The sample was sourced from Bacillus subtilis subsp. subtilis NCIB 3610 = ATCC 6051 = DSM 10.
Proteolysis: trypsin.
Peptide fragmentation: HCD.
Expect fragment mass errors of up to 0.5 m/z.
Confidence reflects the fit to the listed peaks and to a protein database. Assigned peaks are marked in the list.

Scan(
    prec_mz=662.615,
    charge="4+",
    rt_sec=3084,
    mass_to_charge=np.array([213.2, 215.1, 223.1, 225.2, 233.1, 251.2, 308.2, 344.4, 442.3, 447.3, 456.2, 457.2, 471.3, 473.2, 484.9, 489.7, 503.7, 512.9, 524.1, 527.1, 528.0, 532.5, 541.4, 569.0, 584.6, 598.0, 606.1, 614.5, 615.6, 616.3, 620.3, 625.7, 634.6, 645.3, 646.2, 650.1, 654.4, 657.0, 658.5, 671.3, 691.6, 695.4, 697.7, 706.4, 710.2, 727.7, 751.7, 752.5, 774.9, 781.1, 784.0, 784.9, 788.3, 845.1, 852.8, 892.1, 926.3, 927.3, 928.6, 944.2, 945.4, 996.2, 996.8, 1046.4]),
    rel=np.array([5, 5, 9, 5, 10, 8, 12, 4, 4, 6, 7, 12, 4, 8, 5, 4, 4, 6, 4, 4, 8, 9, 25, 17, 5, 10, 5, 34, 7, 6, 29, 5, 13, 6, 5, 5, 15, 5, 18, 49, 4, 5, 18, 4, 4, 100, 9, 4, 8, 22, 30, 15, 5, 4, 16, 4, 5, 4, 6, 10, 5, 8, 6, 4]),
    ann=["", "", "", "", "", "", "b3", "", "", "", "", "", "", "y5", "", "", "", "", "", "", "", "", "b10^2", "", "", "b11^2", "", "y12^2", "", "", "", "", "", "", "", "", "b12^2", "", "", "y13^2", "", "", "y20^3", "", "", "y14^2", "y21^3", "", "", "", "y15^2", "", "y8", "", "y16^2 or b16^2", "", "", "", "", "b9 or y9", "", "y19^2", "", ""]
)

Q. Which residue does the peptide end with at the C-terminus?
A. R (arginine).

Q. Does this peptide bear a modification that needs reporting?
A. No, nothing to report.

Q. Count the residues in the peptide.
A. Residues: 25.

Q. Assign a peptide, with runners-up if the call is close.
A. LGHSYVGTEHILLGLIREGEGVAAR, 99%

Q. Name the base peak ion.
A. m/z 727.7 = y14^2; the last 14 residues (LLGLIREGEGVAAR), charge 2+.

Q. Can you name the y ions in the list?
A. y5, y8, y12, y13, y14, y15, y19, y20 and y21.

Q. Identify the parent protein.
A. Negative regulator of genetic competence ClpC/MecB (clpC, P37571), residues 98 to 122.

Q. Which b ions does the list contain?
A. b3, b10, b11 and b12.